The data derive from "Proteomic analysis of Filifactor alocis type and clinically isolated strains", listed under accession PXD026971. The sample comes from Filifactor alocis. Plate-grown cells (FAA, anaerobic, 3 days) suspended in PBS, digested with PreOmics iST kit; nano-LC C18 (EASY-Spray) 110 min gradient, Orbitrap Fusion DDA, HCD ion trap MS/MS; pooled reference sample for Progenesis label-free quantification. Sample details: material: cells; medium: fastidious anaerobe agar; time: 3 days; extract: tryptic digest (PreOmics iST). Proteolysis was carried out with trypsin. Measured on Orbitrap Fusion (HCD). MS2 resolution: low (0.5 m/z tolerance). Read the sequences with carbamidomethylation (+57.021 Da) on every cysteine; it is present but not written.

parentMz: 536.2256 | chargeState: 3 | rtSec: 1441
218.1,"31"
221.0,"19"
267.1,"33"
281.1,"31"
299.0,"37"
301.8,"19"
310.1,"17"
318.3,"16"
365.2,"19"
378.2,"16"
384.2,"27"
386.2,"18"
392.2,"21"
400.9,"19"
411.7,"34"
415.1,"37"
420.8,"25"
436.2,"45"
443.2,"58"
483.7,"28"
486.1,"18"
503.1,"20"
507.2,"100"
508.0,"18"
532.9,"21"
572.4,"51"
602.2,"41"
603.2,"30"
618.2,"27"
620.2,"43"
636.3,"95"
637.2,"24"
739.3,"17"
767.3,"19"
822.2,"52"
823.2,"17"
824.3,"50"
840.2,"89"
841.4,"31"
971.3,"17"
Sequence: EHHESYGMEAAM(ox)AK (99%)
Modified residues: oxidation on M12 | Formula: C66H99N19O24S2 | Precursor mass error: -0.1 ppm | Intensity explained: 68% | Cleavages seen: 9 of 13 | Organism: Filifactor alocis | Observed mass: 1605.655 Da
Identified fragments: 218.1 [y2], 267.1 [b2 or b4++], 281.1 [b7+++], 365.2 [y3], 384.2 [y7++], 386.2 [b3-H2O], 392.2 [b6++], 411.7 [b7-H2O++], 415.1 [b11+++], 420.8 [b7++], 436.2 [y4], 486.1 [b8++], 507.2 [y5], 508.0 [y5 13C], 602.2 [y11++ or b5-H2O], 618.2 [y6-H2O], 620.2 [b5], 636.3 [y6], 637.2 [y6 13C], 739.3 [y13++], 767.3 [y7], 824.3 [y8], 840.2 [b7], 841.4 [b7 13C], 971.3 [b8]